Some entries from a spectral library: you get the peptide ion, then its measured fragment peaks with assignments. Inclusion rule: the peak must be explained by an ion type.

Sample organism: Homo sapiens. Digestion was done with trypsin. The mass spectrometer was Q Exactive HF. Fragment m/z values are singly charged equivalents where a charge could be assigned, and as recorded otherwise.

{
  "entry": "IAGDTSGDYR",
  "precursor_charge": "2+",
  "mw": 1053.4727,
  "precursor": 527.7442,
  "peak_list": [[157.1335,44,"a2"],[158.0930,9,"y1-17"],[171.0771,4,"internal TS-18"],[175.1189,28,"y1"],[185.1285,24,"b2"],[189.0873,7,"internal TS"],[217.0815,10,"internal DT"],[242.1506,5,"b3"],[338.1822,100,"y2"],[597.2610,15,"y5"],[698.3108,49,"y6"],[852.3494,4,"y8-18"],[870.3561,87,"y8"],[941.3972,83,"y9"]]
}
Conf.: almost certain

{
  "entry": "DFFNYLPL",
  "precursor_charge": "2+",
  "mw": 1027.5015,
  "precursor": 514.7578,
  "peak_list": [[229.1544,100,"y2"],[235.1077,40,"a2"],[250.1206,5,"internal NY-28"],[262.1183,23,"internal FN"],[263.1021,13,"b2"],[278.1134,6,"internal NY"],[410.1731,5,"b3"],[425.1835,10,"internal FNY"],[524.2119,4,"b4"],[687.2707,9,"b5"]]
}
Conf.: almost certain